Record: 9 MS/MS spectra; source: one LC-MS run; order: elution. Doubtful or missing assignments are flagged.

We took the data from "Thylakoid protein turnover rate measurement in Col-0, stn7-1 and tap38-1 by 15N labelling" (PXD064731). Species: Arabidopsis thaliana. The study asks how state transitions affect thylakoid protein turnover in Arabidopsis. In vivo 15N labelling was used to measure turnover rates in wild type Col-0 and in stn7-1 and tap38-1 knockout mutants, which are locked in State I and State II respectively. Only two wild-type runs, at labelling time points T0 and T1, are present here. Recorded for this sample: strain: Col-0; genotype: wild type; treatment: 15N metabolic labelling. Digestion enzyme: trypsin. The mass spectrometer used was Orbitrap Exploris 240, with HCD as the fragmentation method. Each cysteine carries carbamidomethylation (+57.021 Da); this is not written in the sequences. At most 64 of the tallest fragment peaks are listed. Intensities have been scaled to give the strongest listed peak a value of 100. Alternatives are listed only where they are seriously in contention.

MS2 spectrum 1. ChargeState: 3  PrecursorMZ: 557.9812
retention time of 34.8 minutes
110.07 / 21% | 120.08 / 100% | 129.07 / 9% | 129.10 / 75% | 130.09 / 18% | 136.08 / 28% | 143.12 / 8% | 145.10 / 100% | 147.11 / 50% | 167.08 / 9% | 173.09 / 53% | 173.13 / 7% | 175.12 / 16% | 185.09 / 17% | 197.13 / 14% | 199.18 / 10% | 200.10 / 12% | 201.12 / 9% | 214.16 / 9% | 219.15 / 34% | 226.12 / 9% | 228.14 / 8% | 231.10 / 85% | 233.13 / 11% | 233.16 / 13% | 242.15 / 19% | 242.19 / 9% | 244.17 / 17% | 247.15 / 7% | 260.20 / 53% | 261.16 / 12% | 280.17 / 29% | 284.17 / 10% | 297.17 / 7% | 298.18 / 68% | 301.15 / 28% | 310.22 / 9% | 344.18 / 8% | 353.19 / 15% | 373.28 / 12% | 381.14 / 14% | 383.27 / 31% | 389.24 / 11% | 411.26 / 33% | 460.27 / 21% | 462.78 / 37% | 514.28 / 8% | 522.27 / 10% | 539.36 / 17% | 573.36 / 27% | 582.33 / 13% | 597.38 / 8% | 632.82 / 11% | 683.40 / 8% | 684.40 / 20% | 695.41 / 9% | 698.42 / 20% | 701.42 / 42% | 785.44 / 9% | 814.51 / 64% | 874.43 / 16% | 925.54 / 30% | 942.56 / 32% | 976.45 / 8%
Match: FDKNIQNLTTVLHK with an M+1 precursor (weak)
Assignments: imm H (110.07) | imm F (120.08) | y1-H2O (129.10) | y1-NH3 (130.09) | y1 (147.11) | y2 (284.17) | b5-NH3^2+ (301.15) | y5 (597.38) | y6 (698.42) | y8 (925.54)

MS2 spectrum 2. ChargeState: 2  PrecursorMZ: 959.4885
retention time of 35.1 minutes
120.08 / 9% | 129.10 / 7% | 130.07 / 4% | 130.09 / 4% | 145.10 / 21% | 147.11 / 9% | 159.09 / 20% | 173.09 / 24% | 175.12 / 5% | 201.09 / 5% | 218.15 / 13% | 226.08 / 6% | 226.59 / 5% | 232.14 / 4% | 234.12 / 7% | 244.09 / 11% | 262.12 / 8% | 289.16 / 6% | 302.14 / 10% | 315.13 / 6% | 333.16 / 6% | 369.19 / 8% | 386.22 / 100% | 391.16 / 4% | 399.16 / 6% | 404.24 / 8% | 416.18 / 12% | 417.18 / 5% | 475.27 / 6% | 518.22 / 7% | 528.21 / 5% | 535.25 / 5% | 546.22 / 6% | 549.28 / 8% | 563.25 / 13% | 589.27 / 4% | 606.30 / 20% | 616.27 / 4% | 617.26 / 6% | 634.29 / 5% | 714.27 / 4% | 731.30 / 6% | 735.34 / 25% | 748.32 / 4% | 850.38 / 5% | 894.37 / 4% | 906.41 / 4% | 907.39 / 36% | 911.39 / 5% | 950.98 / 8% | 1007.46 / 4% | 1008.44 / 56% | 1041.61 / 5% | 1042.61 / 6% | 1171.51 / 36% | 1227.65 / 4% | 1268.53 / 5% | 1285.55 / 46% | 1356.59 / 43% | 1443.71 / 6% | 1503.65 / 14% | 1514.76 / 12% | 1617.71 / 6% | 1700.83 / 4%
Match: RVSAGLAENQ[Deamidated]SLSEAWAK (weak) or RVSAGLAEN[Deamidated]QSLSEAWAK (very weak)
The peaks do not settle the modification site.
Assignments, taking the likeliest candidate: y1-H2O (129.10) | y1-NH3 (130.09) | y1 (147.11) | imm W (159.09) | y2 (218.15) | y3 (404.24) | y4 (475.27) | precursor-NH3^2+ (950.98) | b12 (1227.65) | b14 (1443.71) | b15 (1514.76) | b16 (1700.83)

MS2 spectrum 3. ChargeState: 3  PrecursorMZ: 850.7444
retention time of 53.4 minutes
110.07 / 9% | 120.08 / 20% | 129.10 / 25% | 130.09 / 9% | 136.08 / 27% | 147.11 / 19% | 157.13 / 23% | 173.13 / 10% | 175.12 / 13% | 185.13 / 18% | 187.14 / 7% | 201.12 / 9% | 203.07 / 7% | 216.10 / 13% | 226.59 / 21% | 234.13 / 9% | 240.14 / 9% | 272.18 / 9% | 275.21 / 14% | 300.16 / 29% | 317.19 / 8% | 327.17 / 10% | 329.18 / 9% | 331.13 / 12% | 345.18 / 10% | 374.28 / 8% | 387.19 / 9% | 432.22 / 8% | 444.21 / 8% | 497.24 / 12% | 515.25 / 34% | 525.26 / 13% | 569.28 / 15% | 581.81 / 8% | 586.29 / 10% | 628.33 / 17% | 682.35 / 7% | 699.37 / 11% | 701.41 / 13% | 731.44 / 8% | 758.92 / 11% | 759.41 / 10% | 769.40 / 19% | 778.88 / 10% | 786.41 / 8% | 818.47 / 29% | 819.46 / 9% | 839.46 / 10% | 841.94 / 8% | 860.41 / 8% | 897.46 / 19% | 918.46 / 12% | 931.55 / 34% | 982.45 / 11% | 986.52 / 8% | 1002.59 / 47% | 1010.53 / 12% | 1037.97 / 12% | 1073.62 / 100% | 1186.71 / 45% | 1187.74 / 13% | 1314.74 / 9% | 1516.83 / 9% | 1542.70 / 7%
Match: LSGSLQDEYSCGELIQSLHDAAR with an M+1 precursor (very strong)
Modified residues: only the fixed ones; Molecular formula: C106H169N31O40S; Share of listed intensity explained: 27%; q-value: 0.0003; Stretches of unproven order: L1-S2, G3-S4, L5-Q6, D7-E8, S10-L14
Assignments: imm H (110.07) | imm Y (136.08) | a2 (173.13) | y1 (175.12) | b2 (201.12) | b3-H2O (240.14) | internal GEL (300.16) | y3 (317.19) | b4-H2O (327.17) | internal SLQ (329.18) | b4 (345.18) | y4 (432.22) | internal SLQD (444.21) | y5 (569.28) | y6 (682.35) | y7 (769.40) | y14^2+ (778.88) | y15^2+ (860.41) | y8 (897.46) | y17^2+ (982.45) | y9 (1010.53) | y18-NH3^2+ (1037.97)

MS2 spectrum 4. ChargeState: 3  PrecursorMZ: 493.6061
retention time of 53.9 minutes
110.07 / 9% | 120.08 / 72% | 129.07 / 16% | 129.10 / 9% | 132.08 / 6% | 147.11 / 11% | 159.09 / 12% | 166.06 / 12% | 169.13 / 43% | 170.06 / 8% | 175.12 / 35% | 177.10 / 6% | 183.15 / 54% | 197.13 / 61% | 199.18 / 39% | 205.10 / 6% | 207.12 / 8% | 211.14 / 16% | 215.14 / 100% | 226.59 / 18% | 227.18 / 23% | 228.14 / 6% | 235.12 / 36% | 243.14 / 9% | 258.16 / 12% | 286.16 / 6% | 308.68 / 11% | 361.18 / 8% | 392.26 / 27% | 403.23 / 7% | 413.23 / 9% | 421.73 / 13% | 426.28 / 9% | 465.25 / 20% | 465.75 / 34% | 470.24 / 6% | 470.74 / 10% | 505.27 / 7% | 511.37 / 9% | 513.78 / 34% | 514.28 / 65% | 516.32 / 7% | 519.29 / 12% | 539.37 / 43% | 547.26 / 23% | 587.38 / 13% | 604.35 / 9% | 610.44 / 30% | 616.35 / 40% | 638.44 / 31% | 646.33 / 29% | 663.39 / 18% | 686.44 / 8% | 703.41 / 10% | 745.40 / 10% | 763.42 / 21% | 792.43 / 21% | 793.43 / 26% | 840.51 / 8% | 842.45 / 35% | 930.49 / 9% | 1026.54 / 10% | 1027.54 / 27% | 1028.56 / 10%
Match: EIPLPHEFILN[Deamidated]R (strong)
Modified residues: deamidation on N11; Molecular formula: C69H107N17O19; Share of listed intensity explained: 26%; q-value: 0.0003; Stretches of unproven order: E1-I2, P3-L4, L10-N11
Assignments: imm H (110.07) | imm F (120.08) | y1 (175.12) | a2 (215.14) | b2 (243.14) | y3 (403.23) | y7^2+ (465.25) | y8-NH3^2+ (505.27) | y8^2+ (513.78) | y4 (516.32) | y5 (663.39) | y6 (792.43) | y8 (1026.54)

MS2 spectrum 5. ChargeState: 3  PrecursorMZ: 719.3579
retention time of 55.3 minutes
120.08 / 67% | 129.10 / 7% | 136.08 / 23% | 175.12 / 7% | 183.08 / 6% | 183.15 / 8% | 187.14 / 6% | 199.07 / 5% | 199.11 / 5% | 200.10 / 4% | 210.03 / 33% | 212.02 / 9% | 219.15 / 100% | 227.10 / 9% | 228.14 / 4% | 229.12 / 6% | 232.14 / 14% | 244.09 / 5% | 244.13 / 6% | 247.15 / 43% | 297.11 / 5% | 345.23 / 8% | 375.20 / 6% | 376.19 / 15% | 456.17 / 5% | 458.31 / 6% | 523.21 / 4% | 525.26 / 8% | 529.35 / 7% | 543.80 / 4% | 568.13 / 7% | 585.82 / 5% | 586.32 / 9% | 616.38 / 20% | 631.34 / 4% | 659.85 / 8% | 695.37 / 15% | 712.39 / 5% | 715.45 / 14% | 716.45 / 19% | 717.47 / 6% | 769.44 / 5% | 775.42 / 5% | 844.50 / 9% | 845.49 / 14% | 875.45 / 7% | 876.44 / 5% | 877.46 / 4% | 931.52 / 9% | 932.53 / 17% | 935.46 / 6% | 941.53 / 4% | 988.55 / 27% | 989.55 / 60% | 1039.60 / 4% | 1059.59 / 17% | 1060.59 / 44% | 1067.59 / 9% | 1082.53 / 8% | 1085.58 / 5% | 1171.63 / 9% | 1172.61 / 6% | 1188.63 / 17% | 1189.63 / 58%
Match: LVAYHEAGHALVGALMPEYD (weak)
Assignments: imm Y (136.08) | y2 (297.11) | y4 (523.21) | b10^2+ (525.26) | b12^2+ (631.34) | b13^2+ (659.85) | b14^2+ (695.37)

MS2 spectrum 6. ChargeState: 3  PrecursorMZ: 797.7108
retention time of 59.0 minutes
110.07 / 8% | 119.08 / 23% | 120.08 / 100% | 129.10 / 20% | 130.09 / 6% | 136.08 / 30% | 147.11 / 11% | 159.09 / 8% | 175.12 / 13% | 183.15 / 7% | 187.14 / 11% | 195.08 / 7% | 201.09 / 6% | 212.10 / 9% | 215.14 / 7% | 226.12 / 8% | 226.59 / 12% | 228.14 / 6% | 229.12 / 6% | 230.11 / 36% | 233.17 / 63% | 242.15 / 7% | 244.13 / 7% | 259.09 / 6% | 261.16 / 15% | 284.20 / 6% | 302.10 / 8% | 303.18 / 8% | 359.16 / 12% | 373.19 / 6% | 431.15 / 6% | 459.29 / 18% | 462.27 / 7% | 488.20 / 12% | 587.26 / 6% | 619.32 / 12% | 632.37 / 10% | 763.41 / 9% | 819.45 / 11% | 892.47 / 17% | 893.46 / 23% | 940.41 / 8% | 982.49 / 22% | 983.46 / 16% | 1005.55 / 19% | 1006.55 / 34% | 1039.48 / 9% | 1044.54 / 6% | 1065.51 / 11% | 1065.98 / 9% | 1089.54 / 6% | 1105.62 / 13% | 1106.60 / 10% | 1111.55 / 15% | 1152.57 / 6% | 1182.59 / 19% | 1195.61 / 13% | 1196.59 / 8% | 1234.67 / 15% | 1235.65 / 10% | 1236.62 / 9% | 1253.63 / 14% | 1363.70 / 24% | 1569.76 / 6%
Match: FLDGEEMSDLAAEYSICPSKK with an M+1 precursor (strong)
Modified residues: only the fixed ones; Molecular formula: C103H160N24O37S2; Share of listed intensity explained: 41%; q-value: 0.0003; Stretches of unproven order: F1-L2, D3-L10, S15-I16, P18-K20
Assignments: imm F (120.08) | y1-H2O (129.10) | y1-NH3 (130.09) | imm Y (136.08) | y1 (147.11) | a2 (233.17) | b2 (261.16) | internal DGE (302.10) | internal DGEE (431.15) | y4 (459.29) | y5 (619.32) | y7 (819.45) | y8 (982.49) | y9 (1111.55) | y10 (1182.59) | y11 (1253.63)

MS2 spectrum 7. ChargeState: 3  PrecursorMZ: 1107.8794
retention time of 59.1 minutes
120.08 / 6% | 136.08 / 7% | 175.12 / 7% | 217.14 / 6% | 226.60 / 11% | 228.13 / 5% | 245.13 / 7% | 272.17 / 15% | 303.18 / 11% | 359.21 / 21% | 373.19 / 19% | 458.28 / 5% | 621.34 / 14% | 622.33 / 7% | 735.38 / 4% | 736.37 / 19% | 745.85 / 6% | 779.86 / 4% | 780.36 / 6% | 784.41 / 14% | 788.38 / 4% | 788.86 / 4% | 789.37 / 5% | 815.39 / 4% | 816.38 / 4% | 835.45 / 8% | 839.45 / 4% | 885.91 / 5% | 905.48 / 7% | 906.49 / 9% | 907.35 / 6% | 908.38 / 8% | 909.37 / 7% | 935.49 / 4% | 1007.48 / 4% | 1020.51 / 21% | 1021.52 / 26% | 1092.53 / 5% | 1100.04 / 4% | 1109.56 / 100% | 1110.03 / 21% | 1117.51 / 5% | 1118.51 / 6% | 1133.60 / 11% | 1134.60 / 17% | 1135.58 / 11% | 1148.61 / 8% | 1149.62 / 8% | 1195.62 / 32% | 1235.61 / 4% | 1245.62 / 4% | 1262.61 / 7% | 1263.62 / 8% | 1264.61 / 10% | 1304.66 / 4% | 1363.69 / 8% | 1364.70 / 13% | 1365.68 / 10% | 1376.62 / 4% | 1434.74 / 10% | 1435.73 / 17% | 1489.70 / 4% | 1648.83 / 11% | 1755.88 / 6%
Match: SAEYM[Oxidation]THAPLGSLNSVGGVATEINAVN[Deamidated]YVSPR (strong)
Modified residues: oxidation on M5 and deamidation on N27; Molecular formula: C143H225N39O50S; Share of listed intensity explained: 37%; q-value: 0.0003; Stretches of unproven order: S1-A8, P9-L10, G11-S15, V16-V19, T21-E22
Assignments: imm Y (136.08) | y1 (175.12) | internal GVA (228.13) | y2 (272.17) | y3 (359.21) | y4 (458.28) | y5 (621.34) | y6 (736.37) | b15-NH3^2+ (779.86) | b15-NH3^2+ M+1 (780.36) | b15^2+ (788.38) | y7 (835.45) | b18-H2O^2+ (885.91) | y8 (906.49) | b8 (907.35) | y9 (1020.51) | y9 M+1 (1021.52) | b10 (1117.51) | b10 M+1 (1118.51) | y10 (1133.60) | b25-NH3^2+ (1235.61) | y11-NH3 (1245.62) | y12 (1363.69) | y13 (1434.74) | y13 M+1 (1435.73)

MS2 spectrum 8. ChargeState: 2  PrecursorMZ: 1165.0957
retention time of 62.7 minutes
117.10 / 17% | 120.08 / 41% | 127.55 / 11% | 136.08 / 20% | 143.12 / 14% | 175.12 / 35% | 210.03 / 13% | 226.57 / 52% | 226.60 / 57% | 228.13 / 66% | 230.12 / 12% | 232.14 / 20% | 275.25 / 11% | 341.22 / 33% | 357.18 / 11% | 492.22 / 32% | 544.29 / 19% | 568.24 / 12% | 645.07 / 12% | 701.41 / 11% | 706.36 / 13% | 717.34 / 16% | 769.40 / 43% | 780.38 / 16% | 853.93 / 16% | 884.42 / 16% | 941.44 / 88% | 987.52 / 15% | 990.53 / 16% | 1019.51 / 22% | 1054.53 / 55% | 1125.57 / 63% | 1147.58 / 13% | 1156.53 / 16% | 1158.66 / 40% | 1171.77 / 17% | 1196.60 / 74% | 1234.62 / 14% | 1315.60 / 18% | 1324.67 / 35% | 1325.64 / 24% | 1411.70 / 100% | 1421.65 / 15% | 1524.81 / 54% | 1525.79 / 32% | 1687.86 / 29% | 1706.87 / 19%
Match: VQLAETYLSQAALGDANAD[Dehydrated]AIGR (moderate)
Assignments: imm Y (136.08) | y1 (175.12) | b2 (228.13) | y2 (232.14) | b3 (341.22) | internal ALGD (357.18) | y15^2+ (706.36) | y8 (769.40) | y9 (884.42) | y10 (941.44) | b9-H2O (987.52) | y11 (1054.53) | y12 (1125.57) | y13 (1196.60) | y14 (1324.67) | y15 (1411.70) | y16 (1524.81) | y17 (1687.86)

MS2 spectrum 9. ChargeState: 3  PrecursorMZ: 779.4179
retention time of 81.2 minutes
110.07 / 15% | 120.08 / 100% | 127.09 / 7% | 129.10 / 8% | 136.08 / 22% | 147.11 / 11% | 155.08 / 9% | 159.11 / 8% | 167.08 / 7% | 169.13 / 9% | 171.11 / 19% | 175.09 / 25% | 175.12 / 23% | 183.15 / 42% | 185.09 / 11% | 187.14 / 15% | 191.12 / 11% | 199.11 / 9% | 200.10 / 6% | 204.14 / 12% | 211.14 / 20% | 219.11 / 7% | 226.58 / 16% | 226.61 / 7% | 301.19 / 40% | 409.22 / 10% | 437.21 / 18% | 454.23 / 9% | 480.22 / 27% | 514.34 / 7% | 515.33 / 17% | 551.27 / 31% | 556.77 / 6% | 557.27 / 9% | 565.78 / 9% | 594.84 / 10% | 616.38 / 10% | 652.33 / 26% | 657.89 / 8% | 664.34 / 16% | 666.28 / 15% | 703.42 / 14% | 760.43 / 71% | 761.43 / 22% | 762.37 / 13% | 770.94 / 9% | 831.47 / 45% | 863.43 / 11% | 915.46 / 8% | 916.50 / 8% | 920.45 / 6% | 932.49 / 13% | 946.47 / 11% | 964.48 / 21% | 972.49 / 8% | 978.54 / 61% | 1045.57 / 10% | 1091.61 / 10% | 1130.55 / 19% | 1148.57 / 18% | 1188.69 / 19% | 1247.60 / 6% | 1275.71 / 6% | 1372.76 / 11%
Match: TPPQLDPNTPSPIFAGSTGGLLR (very strong)
Modified residues: none; Molecular formula: C104H166N28O33; Share of listed intensity explained: 58%; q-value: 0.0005; Stretches of unproven order: T1-P2, P3-D6, P7-N8, G19-L22
Assignments: imm F (120.08) | internal PS-H2O (167.08) | a2 (171.11) | y1 (175.12) | internal PI-CO (183.15) | internal PS (185.09) | internal FA-CO (191.12) | b2 (199.11) | internal PI (211.14) | internal FA (219.11) | internal PQLD (454.23) | y5 (515.33) | y12^2+ (594.84) | y6 (616.38) | b6 (652.33) | y7 (703.42) | y8 (760.43) | y9 (831.47) | b8 (863.43) | b9-H2O (946.47) | b9 (964.48) | y10 (978.54) | y11 (1091.61) | b11-H2O (1130.55) | b11 (1148.57) | y12 (1188.69) | y13 (1275.71) | y14 (1372.76)